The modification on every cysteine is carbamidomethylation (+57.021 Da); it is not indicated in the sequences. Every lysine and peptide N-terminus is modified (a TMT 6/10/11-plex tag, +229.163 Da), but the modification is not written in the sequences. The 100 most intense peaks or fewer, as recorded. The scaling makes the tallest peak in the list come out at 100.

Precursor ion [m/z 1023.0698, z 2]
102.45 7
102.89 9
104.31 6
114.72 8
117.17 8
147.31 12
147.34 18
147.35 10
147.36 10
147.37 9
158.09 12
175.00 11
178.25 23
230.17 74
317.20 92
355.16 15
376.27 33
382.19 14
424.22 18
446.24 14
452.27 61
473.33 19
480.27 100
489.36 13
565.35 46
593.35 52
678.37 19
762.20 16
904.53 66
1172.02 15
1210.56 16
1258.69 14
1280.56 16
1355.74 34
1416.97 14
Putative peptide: SYLPPPEQPSSGSLK, near certain
Formula: C87[13C]8H151N19[15N]2O28 | Matched intensity: 68% | Bonds covered: 8 of 14 | Species: Homo sapiens | Neutral mass: 2044.125 Da
Identified fragments: {"230.17": "whole tag", "317.20": "b1", "355.16": "PEQ internal", "376.27": "y1", "452.27": "a2", "480.27": "b2", "489.36": "y2", "565.35": "a3", "593.35": "b3", "678.37": "y11++", "904.53": "y7", "1258.69": "y10", "1355.74": "y11"}

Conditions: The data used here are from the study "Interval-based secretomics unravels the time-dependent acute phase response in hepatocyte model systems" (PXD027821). Organism of origin: Homo sapiens. Experimental condition: material: secretome (cell culture supernatant). Protein digestion was performed with trypsin. The spectra were recorded on Q Exactive.